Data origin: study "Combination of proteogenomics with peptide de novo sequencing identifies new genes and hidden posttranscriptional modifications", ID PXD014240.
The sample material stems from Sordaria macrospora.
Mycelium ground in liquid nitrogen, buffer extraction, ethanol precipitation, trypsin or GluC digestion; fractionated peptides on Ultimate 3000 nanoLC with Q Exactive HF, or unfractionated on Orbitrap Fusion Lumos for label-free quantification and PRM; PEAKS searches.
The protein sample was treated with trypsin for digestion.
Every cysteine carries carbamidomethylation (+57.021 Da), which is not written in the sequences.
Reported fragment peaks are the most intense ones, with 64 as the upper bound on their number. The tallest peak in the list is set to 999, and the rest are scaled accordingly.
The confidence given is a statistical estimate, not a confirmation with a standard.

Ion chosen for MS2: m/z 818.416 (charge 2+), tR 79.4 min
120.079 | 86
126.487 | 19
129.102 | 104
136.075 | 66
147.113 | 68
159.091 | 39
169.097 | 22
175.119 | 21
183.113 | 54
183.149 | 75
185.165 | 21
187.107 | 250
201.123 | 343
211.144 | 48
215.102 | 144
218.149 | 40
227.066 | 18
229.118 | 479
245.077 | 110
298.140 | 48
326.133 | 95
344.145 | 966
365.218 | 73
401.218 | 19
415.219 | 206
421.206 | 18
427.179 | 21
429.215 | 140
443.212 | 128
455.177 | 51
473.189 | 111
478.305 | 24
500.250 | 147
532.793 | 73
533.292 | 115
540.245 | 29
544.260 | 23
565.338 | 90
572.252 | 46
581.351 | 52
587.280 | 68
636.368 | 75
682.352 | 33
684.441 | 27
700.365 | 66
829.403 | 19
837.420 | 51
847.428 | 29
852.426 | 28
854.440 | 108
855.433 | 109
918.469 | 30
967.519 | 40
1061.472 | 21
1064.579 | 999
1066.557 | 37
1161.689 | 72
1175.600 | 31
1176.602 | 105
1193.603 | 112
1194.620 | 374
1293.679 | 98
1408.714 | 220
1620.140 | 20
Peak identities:
m/z 1064.579: y9
m/z 344.145: b3
m/z 229.118: b2
m/z 201.123: a2
m/z 187.107: internal-DV-CO
m/z 415.219: a4
m/z 500.250: internal-PIW(+31.99)A
m/z 215.102: internal-DV
m/z 429.215: internal-PIW(+31.99)
m/z 443.212: b4
m/z 1193.603: y10
m/z 473.189: internal-EDVE
m/z 245.077: internal-ED
m/z 854.440: y7
m/z 1176.602: y10-NH3
m/z 129.102: y1-H2O
m/z 326.133: b3-H2O
m/z 565.338: y5
m/z 120.079: imm F
m/z 183.149: internal-PI-CO
m/z 636.368: y6
m/z 532.793: y9++
m/z 365.218: y3
m/z 587.280: internal-PIW(+31.99)AS
m/z 147.113: y1
m/z 700.365: internal-PIW(+31.99)ASL
m/z 837.420: y7-NH3
m/z 211.144: internal-PI
m/z 572.252: b5
m/z 218.149: y2
m/z 967.519: y8
m/z 159.091: imm W
m/z 1175.600: y10-H2O
m/z 478.305: y4
m/z 544.260: a5
m/z 227.066: internal-ED-H2O
Sequence: VEDVEPIW(+31.99)ASLFAK
Estimated confidence: probable, 90%
Formula: C76H114N16O24
Matched intensity: 77%
Cleavages seen: 12 of 13
From protein: Large ribosomal subunit protein P1 (SMACR_05520, A0A8S8ZTY9)
Measured neutral mass: 1634.817 Da